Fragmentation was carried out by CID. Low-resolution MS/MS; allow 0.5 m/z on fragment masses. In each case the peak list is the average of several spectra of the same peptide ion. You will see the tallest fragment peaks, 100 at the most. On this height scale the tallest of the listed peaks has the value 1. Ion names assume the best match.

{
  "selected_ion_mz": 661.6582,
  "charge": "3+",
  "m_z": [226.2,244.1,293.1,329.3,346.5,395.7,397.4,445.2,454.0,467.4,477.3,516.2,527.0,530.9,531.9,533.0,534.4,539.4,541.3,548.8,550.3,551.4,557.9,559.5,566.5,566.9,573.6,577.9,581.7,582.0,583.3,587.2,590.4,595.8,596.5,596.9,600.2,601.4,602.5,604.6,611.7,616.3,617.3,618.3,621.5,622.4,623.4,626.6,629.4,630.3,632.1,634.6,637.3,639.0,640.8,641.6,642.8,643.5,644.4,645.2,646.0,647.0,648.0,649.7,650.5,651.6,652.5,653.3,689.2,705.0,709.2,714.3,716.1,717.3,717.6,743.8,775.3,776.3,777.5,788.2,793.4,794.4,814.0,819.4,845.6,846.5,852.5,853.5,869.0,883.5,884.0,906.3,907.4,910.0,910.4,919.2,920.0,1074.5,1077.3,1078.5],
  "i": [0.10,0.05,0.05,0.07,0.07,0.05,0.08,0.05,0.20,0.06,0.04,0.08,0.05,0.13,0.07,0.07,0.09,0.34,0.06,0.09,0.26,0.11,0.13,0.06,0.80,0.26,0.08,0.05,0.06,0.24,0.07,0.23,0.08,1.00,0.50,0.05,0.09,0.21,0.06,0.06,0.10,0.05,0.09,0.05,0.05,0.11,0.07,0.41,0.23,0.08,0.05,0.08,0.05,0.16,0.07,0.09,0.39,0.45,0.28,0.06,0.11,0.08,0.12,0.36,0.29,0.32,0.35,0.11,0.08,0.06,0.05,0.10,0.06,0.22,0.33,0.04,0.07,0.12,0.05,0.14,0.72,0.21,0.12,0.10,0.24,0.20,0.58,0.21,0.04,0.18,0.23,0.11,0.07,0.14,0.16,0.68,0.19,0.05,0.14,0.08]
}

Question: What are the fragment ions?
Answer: y5 (550.3) | y7 (793.4) | y7²⁺ (397.4) | y8 (906.3) | y8²⁺ (454.0) | y10²⁺ (566.5) | b8 (852.5) | b10²⁺ (539.4) | b11²⁺ (595.8) | b13²⁺ (717.6) | b15²⁺ (819.4) | b16²⁺ (883.5) | b17²⁺ (919.2) | y7-H2O (775.3) | y7-NH3 (776.3) | b5-NH3 (534.4) | b17-H2O²⁺ (910.0) | y7+i (794.4) | b8+i (853.5) | y8+i (907.4)

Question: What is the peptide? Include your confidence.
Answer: TNVHVVSDPQLQDGM[+15.9949]QAK (99%)

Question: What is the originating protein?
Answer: Probable N-acetylglucosaminyl-phosphatidylinositol de-N-acetylase (gpi12, Q9HDW9), residues 96 to 113.

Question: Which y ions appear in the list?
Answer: y5, y7, y8 and y10.